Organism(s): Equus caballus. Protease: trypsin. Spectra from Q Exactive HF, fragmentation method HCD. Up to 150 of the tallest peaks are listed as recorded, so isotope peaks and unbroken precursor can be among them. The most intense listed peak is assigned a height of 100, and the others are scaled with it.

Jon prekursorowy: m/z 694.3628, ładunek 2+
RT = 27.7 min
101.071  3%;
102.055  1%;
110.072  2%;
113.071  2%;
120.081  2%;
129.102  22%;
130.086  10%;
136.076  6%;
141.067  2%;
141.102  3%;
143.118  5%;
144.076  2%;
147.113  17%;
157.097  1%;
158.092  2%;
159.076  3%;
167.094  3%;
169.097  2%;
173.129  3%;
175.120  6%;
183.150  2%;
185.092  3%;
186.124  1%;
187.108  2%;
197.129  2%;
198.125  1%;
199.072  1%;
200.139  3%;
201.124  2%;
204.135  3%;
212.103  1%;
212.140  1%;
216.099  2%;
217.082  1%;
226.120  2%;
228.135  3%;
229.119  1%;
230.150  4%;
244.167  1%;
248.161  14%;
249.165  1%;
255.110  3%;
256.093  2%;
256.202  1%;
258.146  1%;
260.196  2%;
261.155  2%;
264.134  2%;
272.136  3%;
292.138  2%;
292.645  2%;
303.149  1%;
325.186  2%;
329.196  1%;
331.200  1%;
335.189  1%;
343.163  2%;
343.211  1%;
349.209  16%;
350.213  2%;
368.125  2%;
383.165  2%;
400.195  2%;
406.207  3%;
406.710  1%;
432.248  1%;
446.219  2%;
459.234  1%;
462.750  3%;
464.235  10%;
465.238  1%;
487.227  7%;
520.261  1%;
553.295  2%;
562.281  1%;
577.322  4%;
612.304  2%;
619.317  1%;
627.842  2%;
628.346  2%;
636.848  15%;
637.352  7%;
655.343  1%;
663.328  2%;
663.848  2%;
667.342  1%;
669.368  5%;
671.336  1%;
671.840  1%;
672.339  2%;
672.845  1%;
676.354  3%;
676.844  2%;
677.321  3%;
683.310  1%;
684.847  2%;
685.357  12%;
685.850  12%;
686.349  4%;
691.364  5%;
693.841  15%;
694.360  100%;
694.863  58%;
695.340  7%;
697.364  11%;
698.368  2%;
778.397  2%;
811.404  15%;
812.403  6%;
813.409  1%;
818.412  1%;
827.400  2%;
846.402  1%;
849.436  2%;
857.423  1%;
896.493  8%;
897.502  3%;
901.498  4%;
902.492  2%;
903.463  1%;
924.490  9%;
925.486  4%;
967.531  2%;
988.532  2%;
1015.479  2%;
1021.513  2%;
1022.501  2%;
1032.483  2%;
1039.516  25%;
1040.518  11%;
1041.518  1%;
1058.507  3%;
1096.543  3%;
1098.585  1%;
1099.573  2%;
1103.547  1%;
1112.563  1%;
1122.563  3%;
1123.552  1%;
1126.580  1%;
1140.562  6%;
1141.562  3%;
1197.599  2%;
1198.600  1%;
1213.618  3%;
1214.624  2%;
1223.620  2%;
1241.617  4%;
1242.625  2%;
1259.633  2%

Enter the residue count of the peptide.
A total of 12 residues.

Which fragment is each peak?
y1 (147.113), y2 (248.161), y3 (349.209), y4 (464.235), y5 (577.322), y6 (691.364), y8 (901.498), y9 (988.532), y11^2 (636.848), b2 (272.136), b3 (400.195), b4 (487.227), b6 (697.364), b7 (811.404), b7^2 (406.207), b8 (924.490), b8^2 (462.750), b9 (1039.516), b9^2 (520.261), b10 (1140.562), b11 (1241.617), y1-H2O (129.102), y1-NH3 (130.086), y2-H2O (230.150), y3-H2O (331.200), y10-H2O (1098.585), y10-NH3 (1099.573), y11-H2O^2 (627.842), b2-NH3 (255.110), b3-NH3 (383.165), b9-H2O (1021.513), b10-H2O (1122.563), b11-H2O^2 (612.304), a4 (459.234), a6 (669.368), a8 (896.493), a11 (1213.618), precursor-H2O^2 (685.357), precursor-NH3^2 (685.850), precursor^2 (694.360), internal-SP-CO (157.097), internal-SP (185.092), internal-DT-H2O (199.072), internal-IN-CO (200.139), internal-ID-CO (201.124), internal-QS (216.099), internal-DT (217.082), internal-IN (228.135), internal-ID (229.119), internal-PIN (325.186), internal-NID (343.163), internal-PINID (553.295), Imm-Q (101.071), y2 iso1 (249.165), y3 iso1 (350.213), b7^2 iso1 (406.710), y4 iso1 (465.238), y11-H2O^2 iso1 (628.346), y11^2 iso1 (637.352), precursor-NH3^2 iso1 (686.349), precursor^2 iso1 (694.863), b6 iso1 (698.368), b7 iso1 (812.403), b7 iso2 (813.409), a8 iso1 (897.502), b8 iso1 (925.486), b9 iso1 (1040.518), b9 iso2 (1041.518), b10 iso1 (1141.562), a11 iso1 (1214.624), b11 iso1 (1242.625)

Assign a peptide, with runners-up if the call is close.
DRQSPINIDTTK (0.99)